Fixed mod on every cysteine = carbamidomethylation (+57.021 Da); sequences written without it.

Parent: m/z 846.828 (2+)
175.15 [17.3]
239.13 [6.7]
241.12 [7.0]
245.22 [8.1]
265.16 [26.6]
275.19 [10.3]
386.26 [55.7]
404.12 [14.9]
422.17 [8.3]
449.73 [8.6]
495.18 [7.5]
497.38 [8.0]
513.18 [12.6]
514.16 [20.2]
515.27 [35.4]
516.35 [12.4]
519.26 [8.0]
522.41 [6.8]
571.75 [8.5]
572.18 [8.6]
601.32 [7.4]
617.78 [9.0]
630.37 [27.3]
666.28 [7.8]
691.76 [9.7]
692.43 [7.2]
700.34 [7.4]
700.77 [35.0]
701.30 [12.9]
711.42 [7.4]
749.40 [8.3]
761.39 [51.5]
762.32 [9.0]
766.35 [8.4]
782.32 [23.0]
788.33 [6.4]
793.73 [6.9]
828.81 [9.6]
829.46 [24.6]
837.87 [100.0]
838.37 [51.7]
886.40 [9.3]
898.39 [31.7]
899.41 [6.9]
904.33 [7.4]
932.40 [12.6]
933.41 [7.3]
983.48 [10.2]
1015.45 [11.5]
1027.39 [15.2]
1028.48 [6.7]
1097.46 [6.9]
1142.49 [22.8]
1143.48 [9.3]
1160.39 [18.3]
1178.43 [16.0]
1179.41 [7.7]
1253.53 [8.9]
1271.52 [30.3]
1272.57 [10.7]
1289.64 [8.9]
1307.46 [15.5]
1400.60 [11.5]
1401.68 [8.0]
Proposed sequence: EYEEDEHMDEPNR
How sure: 0.99
Formula: C68H97N19O30S
Monoisotopic mass: 1691.6369 Da
Bonds covered: 11 of 12
Annotation: {"y1+": 175.15, "y3+": 386.26, "y4+": 515.27, "y5+": 630.37, "y6+": 761.39, "y7+": 898.39, "y7++": 449.73, "y8+": 1027.39, "y8++": 514.16, "y9+": 1142.49, "y9++": 571.75, "y10+": 1271.52, "y11+": 1400.60, "y11++": 700.77, "y12++": 782.32, "b3+": 422.17, "b5+": 666.28, "b7+": 932.40, "b9+": 1178.43, "b10+": 1307.46, "y4-H2O+": 497.38, "y10-H2O+": 1253.53, "y11-H2O++": 691.76, "b2-H2O+": 275.19, "b3-H2O+": 404.12, "b9-H2O+": 1160.39, "a2+": 265.16, "a7+": 904.33, "precursor-H2O++": 837.87, "y4+ M+1": 516.35, "y6+ M+1": 762.32, "y7+ M+1": 899.41, "b7+ M+1": 933.41, "y8+ M+1": 1028.48, "y9+ M+1": 1143.48, "b9+ M+1": 1179.41, "y10+ M+1": 1272.57, "y11+ M+1": 1401.68}

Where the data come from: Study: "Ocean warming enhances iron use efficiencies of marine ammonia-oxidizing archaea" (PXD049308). In terms of species, the sample is from Nitrosopumilus maritimus SCM1. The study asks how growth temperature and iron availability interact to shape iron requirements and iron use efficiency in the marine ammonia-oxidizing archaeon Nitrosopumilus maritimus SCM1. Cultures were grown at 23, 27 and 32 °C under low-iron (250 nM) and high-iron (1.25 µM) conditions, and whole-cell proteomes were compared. The sample: strain: SCM1; material: whole cells; medium: trace metal clean medium with 1 mM ammonia. Protease: trypsin. The mass spectrometer used for acquisition was Orbitrap Fusion. The fragment scans are low resolution (about ±0.5 m/z).